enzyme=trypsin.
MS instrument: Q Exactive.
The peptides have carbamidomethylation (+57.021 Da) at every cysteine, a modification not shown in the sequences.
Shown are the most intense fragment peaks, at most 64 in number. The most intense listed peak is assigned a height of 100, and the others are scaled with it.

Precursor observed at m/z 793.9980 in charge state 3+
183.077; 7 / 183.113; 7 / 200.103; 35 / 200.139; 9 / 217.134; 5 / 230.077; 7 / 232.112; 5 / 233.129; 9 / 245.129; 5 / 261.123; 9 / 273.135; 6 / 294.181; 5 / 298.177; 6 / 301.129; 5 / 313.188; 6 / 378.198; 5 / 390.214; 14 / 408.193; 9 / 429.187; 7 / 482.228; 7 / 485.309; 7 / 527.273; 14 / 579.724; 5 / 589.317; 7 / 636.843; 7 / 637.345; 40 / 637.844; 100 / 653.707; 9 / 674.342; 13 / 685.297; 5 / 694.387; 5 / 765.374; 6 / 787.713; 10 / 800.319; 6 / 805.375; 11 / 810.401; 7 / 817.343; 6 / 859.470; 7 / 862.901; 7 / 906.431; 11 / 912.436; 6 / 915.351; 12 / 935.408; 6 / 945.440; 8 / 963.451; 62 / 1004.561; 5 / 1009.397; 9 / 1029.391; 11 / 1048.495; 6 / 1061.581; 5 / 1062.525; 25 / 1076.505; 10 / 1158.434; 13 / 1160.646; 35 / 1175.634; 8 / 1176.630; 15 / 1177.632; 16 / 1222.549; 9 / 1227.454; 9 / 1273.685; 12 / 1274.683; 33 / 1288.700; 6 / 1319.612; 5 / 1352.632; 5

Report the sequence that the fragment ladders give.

In neutral form, the 3+ precursor at m/z 793.9980 has a mass of 2378.972 Da.

y series | from C-terminus | start H2O + H+ (19.018):
y ion 390.214: +371.196 = a gap (residues unknown)
y ion 527.273: +137.059 = H
y ion 674.342: +147.069 = F
y ion 805.375: +131.033 = M
y ion 906.431: +101.056 = T
y ion 963.451: +57.020 = G
y ion 1062.525: +99.074 = V
y ion 1222.549: +160.024 = C(+57.02)
From the last y ion to the intact peptide (MH+): 1157.43 = a gap (residues unknown)

b ions in order from the N-terminus, measured from a proton (1.007):
b2 261.123: +260.116 = a mass that would fit L/I + M(+15.99), or P + Y
b3 408.193: +147.070 = F
b5 685.297: +277.104 = a mass that would fit N + Y
b6 800.319: +115.022 = D
b7 915.351: +115.032 = D
b8 1029.391: +114.040 = N
b9 1158.434: +129.043 = E

These steps get as far as {260.116}F{277.104}DDNECVGTMFH{371.196}, leaving the gaps open.

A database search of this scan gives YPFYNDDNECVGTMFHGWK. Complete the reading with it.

YP weighs 260.116, for the gap of 260.116.
YN weighs 277.106, for the gap of 277.104.
GWK weighs 371.196, for the gap of 371.196.
The whole peptide comes to 2378.972 Da, against 2378.972 measured.

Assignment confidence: 98%
Marked peaks:
- 963.451: y8
- 1062.525: y9
- 390.214: y3
- 527.273: y4
- 1158.434: b9
- 674.342: y5
- 915.351: b7
- 1029.391: b8
- 805.375: y6
- 906.431: y7
- 408.193: b3
- 233.129: a2
- 1222.549: y10
- 261.123: b2
- 945.440: y8-H2O
- 482.228: y8++
- 800.319: b6
- 685.297: b5